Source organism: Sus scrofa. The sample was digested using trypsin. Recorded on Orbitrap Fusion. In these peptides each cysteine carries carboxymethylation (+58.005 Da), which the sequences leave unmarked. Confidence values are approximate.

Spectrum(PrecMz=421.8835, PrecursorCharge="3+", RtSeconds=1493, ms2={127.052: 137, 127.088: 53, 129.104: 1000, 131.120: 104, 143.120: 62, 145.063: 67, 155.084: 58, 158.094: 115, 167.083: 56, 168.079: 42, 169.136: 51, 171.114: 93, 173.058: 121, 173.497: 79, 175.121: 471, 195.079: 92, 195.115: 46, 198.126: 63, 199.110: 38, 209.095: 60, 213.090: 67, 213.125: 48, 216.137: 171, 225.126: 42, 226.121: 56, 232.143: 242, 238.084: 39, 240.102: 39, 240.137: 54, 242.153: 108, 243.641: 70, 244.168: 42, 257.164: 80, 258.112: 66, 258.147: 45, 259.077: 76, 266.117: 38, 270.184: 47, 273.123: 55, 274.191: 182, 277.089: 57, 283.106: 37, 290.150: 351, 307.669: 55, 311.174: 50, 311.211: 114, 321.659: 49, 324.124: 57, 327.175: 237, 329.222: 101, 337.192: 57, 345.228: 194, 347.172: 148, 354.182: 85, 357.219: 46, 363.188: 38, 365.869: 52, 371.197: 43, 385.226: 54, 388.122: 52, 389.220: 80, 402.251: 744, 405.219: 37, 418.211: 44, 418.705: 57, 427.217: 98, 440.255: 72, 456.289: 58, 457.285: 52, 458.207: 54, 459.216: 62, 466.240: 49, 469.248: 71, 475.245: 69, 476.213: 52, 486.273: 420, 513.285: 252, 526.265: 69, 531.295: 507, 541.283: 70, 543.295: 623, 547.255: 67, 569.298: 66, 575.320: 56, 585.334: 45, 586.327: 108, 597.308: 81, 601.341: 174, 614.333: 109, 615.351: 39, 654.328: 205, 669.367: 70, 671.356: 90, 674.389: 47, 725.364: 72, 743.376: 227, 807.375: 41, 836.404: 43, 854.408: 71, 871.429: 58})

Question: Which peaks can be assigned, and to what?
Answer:
| m/z | ion |
|---|---|
| 158.09 | y(1)-17 |
| 175.12 | y(1) |
| 198.13 | b(2)-18 |
| 199.11 | b(2)-17 |
| 216.14 | b(2) |
| 240.10 | int. EGA-18 |
| 257.16 | y(2)-17 |
| 258.11 | int. EGA |
| 274.19 | y(2) |
| 311.21 | b(3)-18 |
| 329.22 | b(3) |
| 345.23 | y(3) |
| 371.20 | int. LQE |
| 385.23 | y(4)-17 |
| 402.25 | y(4) |
| 440.26 | b(4)-17 |
| 457.29 | b(4) |
| 459.22 | y(8)-18^2 |
| 513.29 | y(5)-18 |
| 531.30 | y(5) |
| 569.30 | b(5)-17 |
| 586.33 | b(5) |
| 614.33 | y(6)-64 |
| 669.37 | b(6)-64 |
| 743.38 | y(7)-64 |
| 807.38 | y(7) |

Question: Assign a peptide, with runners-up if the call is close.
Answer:
1) SKLQEM[+15.9949]EGAVR - confident

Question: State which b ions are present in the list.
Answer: b2, b3, b4 and b5.